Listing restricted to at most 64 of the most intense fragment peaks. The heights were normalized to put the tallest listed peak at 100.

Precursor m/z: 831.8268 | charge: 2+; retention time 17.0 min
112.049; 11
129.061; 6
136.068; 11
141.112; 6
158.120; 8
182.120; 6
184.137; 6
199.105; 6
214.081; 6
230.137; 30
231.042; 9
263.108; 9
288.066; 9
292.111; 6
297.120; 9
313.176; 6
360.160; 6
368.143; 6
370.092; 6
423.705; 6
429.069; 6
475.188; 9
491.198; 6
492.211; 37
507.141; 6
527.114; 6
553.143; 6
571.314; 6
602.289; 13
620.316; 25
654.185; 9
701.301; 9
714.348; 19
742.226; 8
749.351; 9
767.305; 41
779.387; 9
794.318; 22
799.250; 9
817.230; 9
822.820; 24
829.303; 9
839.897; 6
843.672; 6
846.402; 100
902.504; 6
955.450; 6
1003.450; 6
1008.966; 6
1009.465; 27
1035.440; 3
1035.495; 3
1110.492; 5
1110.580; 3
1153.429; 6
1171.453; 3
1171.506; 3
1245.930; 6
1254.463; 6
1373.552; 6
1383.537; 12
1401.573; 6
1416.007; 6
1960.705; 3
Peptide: SGC(+305.07)TYPEKPDFN - 0.90
Formula: C69H99N17O27S2
Mass error: +3.2 ppm
Share of listed intensity explained: 47%
Backbone bonds with an ion: 7 of 11
Stretches of unproven order: S1-C3, P9-D10, F11-N12
Interpreted peaks:
263.108 y2-NH3
360.160 int PDF
423.705 y7²⁺
475.188 y4-NH3
492.211 y4
553.143 b3
602.289 y5-H2O
620.316 y5
654.185 b4
714.348 int PEKPDF
749.351 y6
799.250 b5-H2O
822.820 parent-H2O²⁺
846.402 y7
1009.465 y8
1153.429 b8-H2O
1171.453 b8
1383.537 b10

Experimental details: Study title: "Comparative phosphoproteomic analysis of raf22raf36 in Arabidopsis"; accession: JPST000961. The specimen is from Arabidopsis thaliana. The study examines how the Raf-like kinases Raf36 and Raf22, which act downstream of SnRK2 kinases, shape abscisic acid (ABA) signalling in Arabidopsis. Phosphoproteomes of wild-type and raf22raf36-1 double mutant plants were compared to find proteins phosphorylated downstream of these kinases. Protease for the digest: trypsin. The experiment used TripleTOF 5600 as its mass spectrometer.